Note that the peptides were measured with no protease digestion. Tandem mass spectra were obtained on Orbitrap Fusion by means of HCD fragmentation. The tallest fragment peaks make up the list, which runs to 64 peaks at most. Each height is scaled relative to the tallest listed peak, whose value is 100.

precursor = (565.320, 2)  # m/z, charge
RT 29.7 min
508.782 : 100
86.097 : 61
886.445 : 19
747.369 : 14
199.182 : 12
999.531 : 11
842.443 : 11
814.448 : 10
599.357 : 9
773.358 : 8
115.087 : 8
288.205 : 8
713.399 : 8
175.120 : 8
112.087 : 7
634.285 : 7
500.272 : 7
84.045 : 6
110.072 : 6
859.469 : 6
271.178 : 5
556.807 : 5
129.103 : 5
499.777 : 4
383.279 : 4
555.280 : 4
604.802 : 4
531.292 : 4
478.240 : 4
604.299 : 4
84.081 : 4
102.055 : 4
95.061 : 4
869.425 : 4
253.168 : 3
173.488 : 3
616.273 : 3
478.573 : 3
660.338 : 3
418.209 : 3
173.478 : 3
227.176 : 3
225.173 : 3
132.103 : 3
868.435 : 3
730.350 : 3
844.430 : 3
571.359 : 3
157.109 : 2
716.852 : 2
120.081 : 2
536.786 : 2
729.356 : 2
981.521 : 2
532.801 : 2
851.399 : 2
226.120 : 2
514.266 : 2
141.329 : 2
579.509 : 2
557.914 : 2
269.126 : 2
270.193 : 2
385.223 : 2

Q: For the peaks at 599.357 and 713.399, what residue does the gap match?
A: For a gap of 114.042, the match is asparagine (N), with residue mass 114.043.

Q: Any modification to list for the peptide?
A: No, none to report.

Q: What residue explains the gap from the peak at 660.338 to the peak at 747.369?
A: A gap of 87.031 fits serine (S), residue mass 87.032.

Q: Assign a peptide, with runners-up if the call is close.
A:
1. ILRSENERL [confident]

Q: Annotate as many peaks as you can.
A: 84.045 [immonium E-H2O] | 86.097 [immonium L/I] | 102.055 [immonium E] | 112.087 [immonium R-NH3] | 132.103 [y1] | 199.182 [a2] | 227.176 [b2] | 270.193 [y2-H2O] | 271.178 [y2-NH3] | 288.205 [y2] | 383.279 [b3] | 499.777 [b8²⁺] | 500.272 [y8-NH3²⁺] | 508.782 [y8²⁺] | 514.266 [y4-NH3] | 531.292 [y4] | 556.807 [precursor-NH3²⁺] | 571.359 [a5] | 599.357 [b5] | 660.338 [y5] | 713.399 [b6] | 729.356 [y6-H2O] | 730.350 [y6-NH3] | 747.369 [y6] | 814.448 [a7] | 842.443 [b7] | 886.445 [y7-NH3] | 981.521 [b8-NH3] | 999.531 [y8-NH3]

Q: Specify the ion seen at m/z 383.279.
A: The peak at m/z 383.279 is assigned to b3, which represents the first 3 residues (ILR), charge 1+.

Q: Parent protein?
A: Thyroid receptor-interacting protein 11 (TRIP11, Q15643), residues 63 to 71.

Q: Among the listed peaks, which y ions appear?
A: y1, y2, y4, y5, y6 and y8.